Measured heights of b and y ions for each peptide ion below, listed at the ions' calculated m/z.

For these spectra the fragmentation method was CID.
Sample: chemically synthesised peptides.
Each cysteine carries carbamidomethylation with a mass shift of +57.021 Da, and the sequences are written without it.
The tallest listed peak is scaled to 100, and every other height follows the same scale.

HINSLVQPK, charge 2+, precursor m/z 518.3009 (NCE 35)
147.113:1[y_1] 244.166:18[y_2] 251.150:30[b_2] 283.158:1[b_5 2+] 332.692:1[b_6 2+] 336.208:1[y_6 2+] 365.193:2[b_3] 372.224:3[y_3]
396.722:1[b_7 2+] 445.248:1[b_8 2+] 449.771:1[y_8 2+] 452.225:1[b_4] 471.293:5[y_4] 565.309:3[b_5] 584.377:1[y_5] 664.378:13[b_6]
671.409:8[y_6] 785.452:100[y_7] 792.436:34[b_7] 889.489:1[b_8] 898.536:18[y_8]

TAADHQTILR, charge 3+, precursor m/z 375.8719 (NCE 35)
144.605:1[y_2 2+] 173.092:10[b_2] 175.119:1[y_1] 201.147:1[y_3 2+] 244.129:1[b_3] 248.611:1[b_5 2+] 251.671:1[y_4 2+] 288.203:1[y_2]
312.640:1[b_6 2+] 315.700:1[y_5 2+] 359.156:1[b_4] 363.164:1[b_7 2+] 384.230:2[y_6 2+] 401.287:1[y_3] 419.706:1[b_8 2+] 441.743:3[y_7 2+]
477.262:100[y_8 2+] 496.215:1[b_5] 502.335:1[y_4] 512.780:17[y_9 2+] 624.274:1[b_6] 630.393:1[y_5] 725.321:1[b_7] 767.452:1[y_6]
838.405:1[b_8] 882.479:1[y_7]

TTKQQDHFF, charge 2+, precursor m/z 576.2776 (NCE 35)
166.086:1[y_1] 203.103:5[b_2] 230.132:1[b_4 2+] 283.124:1[y_4 2+] 294.161:1[b_5 2+] 313.155:25[y_2] 331.198:3[b_3] 347.153:2[y_5 2+]
411.182:21[y_6 2+] 420.204:22[b_7 2+] 450.214:17[y_3] 459.256:14[b_4] 475.230:60[y_7 2+] 493.738:100[b_8 2+] 525.754:14[y_8 2+] 565.241:11[y_4]
587.315:3[b_5] 693.299:10[y_5] 702.342:15[b_6] 821.358:24[y_6] 839.401:35[b_7] 949.453:14[y_7] 986.469:1[b_8] 1050.500:1[y_8]

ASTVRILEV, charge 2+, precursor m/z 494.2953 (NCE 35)
159.076:2[b_2] 247.129:26[y_2] 258.150:1[b_5 2+] 260.124:1[b_3] 315.203:1[y_5 2+] 359.193:2[b_4] 360.213:7[y_3] 371.235:3[b_7 2+]
415.261:17[y_7 2+] 435.756:100[b_8 2+] 473.297:9[y_4] 515.294:8[b_5] 628.378:9[b_6] 629.398:10[y_5] 728.466:4[y_6] 741.462:95[b_7]
829.514:8[y_7] 870.504:33[b_8]

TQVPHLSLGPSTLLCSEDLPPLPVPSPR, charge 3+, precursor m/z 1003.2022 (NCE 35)
326.692:1[y_6 2+] 329.182:1[b_3] 359.204:1[y_3] 382.208:1[b_7 2+] 383.235:1[y_7 2+] 426.235:1[b_4] 456.257:22[y_4] 480.287:25[y_9 2+]
515.788:1[b_10 2+] 555.325:1[y_5] 559.304:1[b_11 2+] 563.294:1[b_5] 609.828:1[b_12 2+] 652.378:27[y_6] 658.864:1[y_12 2+] 666.370:1[b_13 2+]
676.378:1[b_6] 702.380:1[y_13 2+] 722.912:3[b_14 2+] 763.410:1[b_7] 765.462:2[y_7] 782.395:1[y_14 2+] 802.927:2[b_15 2+] 838.937:2[y_15 2+]
846.443:2[b_16 2+] 862.515:7[y_8] 876.494:2[b_8] 895.479:1[y_16 2+] 910.964:4[b_17 2+] 933.515:1[b_9] 946.003:1[y_17 2+] 959.567:100[y_9]
968.478:15[b_18 2+] 989.519:1[y_18 2+] 1030.568:1[b_10] 1066.556:2[y_20 2+] 1072.651:6[y_10] 1073.546:8[b_20 2+] 1117.600:2[b_11] 1123.099:1[y_21 2+]
1166.615:1[y_22 2+] 1187.678:6[y_11] 1218.648:1[b_12] 1223.156:1[y_23 2+] 1291.686:1[y_24 2+] 1316.721:4[y_12] 1331.732:2[b_13] 1403.753:3[y_13]
1444.816:2[b_14] 1563.784:2[y_14] 1604.846:1[b_15] 1676.868:1[y_15] 1691.879:1[b_16] 1820.921:1[b_17] 1935.948:1[b_18]

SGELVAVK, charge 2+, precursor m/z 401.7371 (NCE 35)
145.061:34[b_2] 147.113:20[y_1] 208.647:1[y_4 2+] 246.181:18[y_2] 265.189:1[y_5 2+] 274.103:41[b_3] 317.218:55[y_3] 329.710:8[y_6 2+]
358.221:3[y_7 2+] 387.187:29[b_4] 416.287:52[y_4] 486.256:27[b_5] 529.371:100[y_5] 557.293:16[b_6] 656.361:32[b_7] 658.413:77[y_6]
715.435:17[y_7]

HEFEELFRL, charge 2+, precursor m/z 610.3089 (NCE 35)
267.109:38[b_2] 272.114:1[b_4 2+] 288.203:5[y_2] 393.177:1[b_6 2+] 414.177:5[b_3] 435.271:8[y_3] 466.711:1[b_7 2+] 477.258:1[y_7 2+]
541.779:1[y_8 2+] 543.220:7[b_4] 544.762:36[b_8 2+] 548.355:14[y_4] 672.262:7[b_5] 677.398:14[y_5] 785.346:6[b_6] 806.441:22[y_6]
932.415:4[b_7] 953.509:100[y_7] 1082.552:33[y_8] 1088.516:1[b_8]

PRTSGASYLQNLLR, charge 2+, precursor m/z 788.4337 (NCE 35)
254.161:17[b_2] 288.203:6[y_2] 329.169:1[b_7 2+] 355.209:5[b_3] 401.287:7[y_3] 410.701:5[b_8 2+] 442.241:6[b_4] 460.272:1[y_7 2+]
467.243:3[b_9 2+] 499.262:6[b_5] 503.788:2[y_8 2+] 515.330:10[y_4] 531.272:13[b_10 2+] 539.306:1[y_9 2+] 570.299:13[b_6] 588.294:35[b_11 2+]
611.333:2[y_11 2+] 643.389:18[y_5] 644.836:35[b_12 2+] 657.331:9[b_7] 701.378:9[b_13 2+] 739.907:27[y_13 2+] 756.473:33[y_6] 820.395:19[b_8]
919.536:25[y_7] 933.479:28[b_9] 1006.568:43[y_8] 1061.537:29[b_10] 1077.605:19[y_9] 1134.627:32[y_10] 1175.580:21[b_11] 1221.659:39[y_11]
1288.664:21[b_12] 1322.706:100[y_12] 1401.749:66[b_13] 1478.807:1[y_13]

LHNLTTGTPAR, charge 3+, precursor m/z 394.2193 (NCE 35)
126.079:1[b_2 2+] 172.108:11[y_3 2+] 175.119:2[y_1] 183.100:1[b_3 2+] 222.632:1[y_4 2+] 239.642:4[b_4 2+] 246.156:3[y_2] 251.143:30[y_5 2+]
251.150:30[b_2] 290.166:100[b_5 2+] 301.666:17[y_6 2+] 340.690:18[b_6 2+] 343.209:57[y_3] 365.193:9[b_3] 369.201:12[b_7 2+] 419.725:63[b_8 2+]
444.257:14[y_4] 468.251:7[b_9 2+] 478.277:18[b_4] 501.278:19[y_5] 503.769:3[b_10 2+] 534.283:6[y_10 2+] 579.325:35[b_5] 602.326:16[y_6]
680.373:11[b_6] 737.394:2[b_7] 838.442:3[b_8]

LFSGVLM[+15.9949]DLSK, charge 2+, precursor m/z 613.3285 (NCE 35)
234.145:8[y_2] 261.160:17[b_2] 347.229:5[y_3] 348.192:7[b_3] 361.691:1[y_6 2+] 405.213:1[b_4] 411.225:2[y_7 2+] 439.736:1[y_8 2+]
462.256:8[y_4] 483.252:25[y_9 2+] 504.282:18[b_5] 609.291:1[y_5] 617.366:1[b_6] 722.375:61[y_6] 764.401:4[b_7] 821.444:8[y_7]
878.465:20[y_8] 879.428:11[b_8] 965.497:100[y_9] 992.512:7[b_9] 1079.544:4[b_10] 1112.566:3[y_10]

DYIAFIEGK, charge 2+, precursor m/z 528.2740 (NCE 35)
204.134:4[y_2] 279.098:48[b_2] 297.168:1[y_5 2+] 332.687:1[y_6 2+] 333.177:8[y_3] 389.229:6[y_7 2+] 392.182:40[b_3] 446.261:15[y_4]
463.219:22[b_4] 470.761:1[y_8 2+] 593.329:35[y_5] 610.287:11[b_5] 664.366:100[y_6] 723.371:9[b_6] 777.451:82[y_7] 852.414:7[b_7]
909.435:1[b_8] 940.514:1[y_8]

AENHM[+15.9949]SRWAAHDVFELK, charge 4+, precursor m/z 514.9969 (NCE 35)
147.113:1[y_1] 195.123:1[y_3 2+] 201.087:9[b_2] 260.197:45[y_2] 268.658:1[y_4 2+] 281.457:1[b_7 3+] 296.492:1[y_7 3+] 300.116:1[b_5 2+]
315.130:2[b_3] 318.192:1[y_5 2+] 320.171:1[y_8 3+] 343.484:2[b_8 3+] 343.850:1[y_9 3+] 367.163:2[b_9 3+] 389.239:3[y_3] 405.877:5[y_10 3+]
421.682:5[b_7 2+] 436.528:26[b_11 3+] 444.235:12[y_7 2+] 457.910:3[y_11 3+] 474.870:100[b_12 3+] 486.921:15[y_12 3+] 507.893:26[b_13 3+] 536.308:32[y_4]
550.241:4[b_9 2+] 585.759:35[b_10 2+] 599.224:4[b_5] 608.311:10[y_10 2+] 635.376:17[y_5] 637.625:5[b_16 3+] 654.289:8[b_11 2+] 662.648:10[y_16 3+]
686.362:7[y_11 2+] 711.802:18[b_12 2+] 729.878:5[y_12 2+] 750.403:24[y_6] 761.336:19[b_13 2+] 803.396:5[y_13 2+] 834.870:7[b_14 2+] 842.357:1[b_7]
871.925:1[y_14 2+] 887.462:1[y_7] 899.392:14[b_15 2+] 958.499:1[y_8] 1028.437:1[b_8] 1029.536:1[y_9] 1099.474:1[b_9] 1170.511:1[b_10]
1307.570:1[b_11]

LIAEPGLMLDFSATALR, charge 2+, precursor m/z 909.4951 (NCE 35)
298.213:4[b_3] 359.240:2[y_3] 427.255:16[b_4] 460.288:3[y_4] 497.272:1[y_9 2+] 531.325:3[y_5] 581.329:1[b_6] 618.357:5[y_6]
619.334:2[y_11 2+] 694.413:8[b_7] 696.371:88[y_13 2+] 760.893:13[y_14 2+] 765.425:9[y_7] 825.454:13[b_8] 852.953:5[y_16 2+] 880.452:21[y_8]
938.538:7[b_9] 993.536:17[y_9] 1053.565:5[b_10] 1124.577:27[y_10] 1200.633:4[b_11] 1237.661:5[y_11] 1287.665:1[b_12] 1294.682:7[y_12]
1358.702:2[b_13] 1391.735:100[y_13] 1459.750:1[b_14] 1520.778:2[y_14] 1591.815:5[y_15] 1643.871:2[b_16]